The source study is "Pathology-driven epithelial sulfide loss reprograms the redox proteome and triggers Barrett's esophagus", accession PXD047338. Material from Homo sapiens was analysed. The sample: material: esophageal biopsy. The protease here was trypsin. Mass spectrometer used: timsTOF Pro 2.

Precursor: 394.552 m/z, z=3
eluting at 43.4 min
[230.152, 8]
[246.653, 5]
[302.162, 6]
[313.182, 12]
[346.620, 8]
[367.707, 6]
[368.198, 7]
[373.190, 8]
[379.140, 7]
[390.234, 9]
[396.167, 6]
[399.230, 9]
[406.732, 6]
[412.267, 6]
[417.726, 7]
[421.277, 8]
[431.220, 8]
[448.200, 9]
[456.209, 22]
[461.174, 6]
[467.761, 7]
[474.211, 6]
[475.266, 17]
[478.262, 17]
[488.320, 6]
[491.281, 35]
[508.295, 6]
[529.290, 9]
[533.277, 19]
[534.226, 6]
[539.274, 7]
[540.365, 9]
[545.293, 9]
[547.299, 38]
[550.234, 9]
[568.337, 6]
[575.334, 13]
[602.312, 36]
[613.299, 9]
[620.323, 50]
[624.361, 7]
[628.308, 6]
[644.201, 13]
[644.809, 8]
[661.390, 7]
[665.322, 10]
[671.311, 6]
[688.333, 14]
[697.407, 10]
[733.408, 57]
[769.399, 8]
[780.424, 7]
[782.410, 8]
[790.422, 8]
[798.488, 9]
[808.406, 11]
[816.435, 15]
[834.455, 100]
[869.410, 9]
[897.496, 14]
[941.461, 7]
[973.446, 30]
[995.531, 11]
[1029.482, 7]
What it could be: {"FTVTLETKDK": "almost certain"}
Modified residues: none
Matched intensity: 33%
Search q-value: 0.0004
Order taken from the database: F1-V3, K8-K10
Marked peaks: y7 at 834.455 | y6 at 733.408 | y5 at 620.323 | y5-H2O at 602.312 | y4 at 491.281 | y3 at 390.234